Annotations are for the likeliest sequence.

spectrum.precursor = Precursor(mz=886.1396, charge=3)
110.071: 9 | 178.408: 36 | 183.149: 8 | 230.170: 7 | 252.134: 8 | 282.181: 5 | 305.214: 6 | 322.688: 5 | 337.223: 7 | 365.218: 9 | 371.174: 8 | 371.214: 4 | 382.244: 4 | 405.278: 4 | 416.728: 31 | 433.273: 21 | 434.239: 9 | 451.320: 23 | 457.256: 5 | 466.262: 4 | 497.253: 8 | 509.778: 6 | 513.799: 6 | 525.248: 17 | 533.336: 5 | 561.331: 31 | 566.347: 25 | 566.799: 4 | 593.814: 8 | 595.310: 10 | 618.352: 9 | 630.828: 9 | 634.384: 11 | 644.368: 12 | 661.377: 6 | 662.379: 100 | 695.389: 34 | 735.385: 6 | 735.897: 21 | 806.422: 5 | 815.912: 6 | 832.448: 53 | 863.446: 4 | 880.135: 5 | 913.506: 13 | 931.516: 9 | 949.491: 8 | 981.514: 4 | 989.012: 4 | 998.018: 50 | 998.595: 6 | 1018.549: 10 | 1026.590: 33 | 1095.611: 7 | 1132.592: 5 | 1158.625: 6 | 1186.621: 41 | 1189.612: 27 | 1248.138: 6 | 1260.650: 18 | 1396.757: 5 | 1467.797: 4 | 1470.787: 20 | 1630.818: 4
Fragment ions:
imm(H)	110.071
internal-PPG	252.134
internal-PLA	282.181
cleaved tag	305.214
internal-PPGL	365.218
internal-LC[Carbamidomethyl]P	371.174
a1	405.278
y4++	416.728
b1	433.273
y1	451.320
y5-H2O++	457.256
y5++	466.262
y6++	509.778
internal-PPGLC[Carbamidomethyl]	525.248
a2	533.336
b2	561.331
y2	566.347
y7++	566.799
y8++	595.310
y9++	630.828
a3	634.384
b3-H2O	644.368
b3	662.379
y3	695.389
y11++	735.897
y12++	815.912
y4	832.448
y13-H2O++	863.446
precursor-H2O+++	880.135
b6	913.506
y5	931.516
y15++	949.491
b16++	981.514
y16-H2O++	989.012
y16++	998.018
a7	998.595
y6	1018.549
b7	1026.590
y7	1132.592
a8	1158.625
b8	1186.621
y8	1189.612
y9	1260.650
b10	1396.757
b11	1467.797
y11	1470.787
y12	1630.818
Peptide candidates:
- [TMTpro]-QQTPPGLC[Carbamidomethyl]PLAGNSVHEDK[TMTpro]	high
Chemical formula: C102[13C]14H188N28[15N]4O36S | Share of listed intensity explained: 84% | Cleavages seen: 16 of 18

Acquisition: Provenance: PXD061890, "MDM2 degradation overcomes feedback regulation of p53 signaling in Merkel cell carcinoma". The material is from Homo sapiens. The digestion used trypsin. Acquired on Orbitrap Fusion Lumos with HCD.